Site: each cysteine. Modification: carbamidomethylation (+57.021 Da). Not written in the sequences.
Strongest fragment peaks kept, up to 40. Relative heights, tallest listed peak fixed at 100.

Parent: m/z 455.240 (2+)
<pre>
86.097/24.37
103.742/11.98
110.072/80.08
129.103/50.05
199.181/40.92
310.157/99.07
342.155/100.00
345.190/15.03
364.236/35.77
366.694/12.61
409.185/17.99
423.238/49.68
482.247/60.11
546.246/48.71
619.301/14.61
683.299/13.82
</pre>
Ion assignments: 409.185 y3+ +SM(ox)R | 546.246 y4+ +H | 683.299 y5+ +H | 342.155 y5++ | 364.236 b3+ +LLH | 482.247 y4-CH4SO+ | 619.301 y5-CH4SO+ | 310.157 y5-CH4SO++ | 199.181 a2+ | 423.238 precursor-CH4SO++ | 86.097 imm L/I | 110.072 imm H
Peptide: LLHHSM(ox)R
P(correct): 99%
Modified residues: oxidation on M6 | Calculated mass: 908.4651 Da | Intensity explained: 87% | Bond coverage: 3 of 6 | Residues the ladder does not order: S5-R7

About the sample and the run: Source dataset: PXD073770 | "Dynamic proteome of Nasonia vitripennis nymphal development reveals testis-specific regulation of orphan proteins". The sample was obtained from Nasonia vitripennis. enzyme=trypsin. Recorded on Q Exactive HF.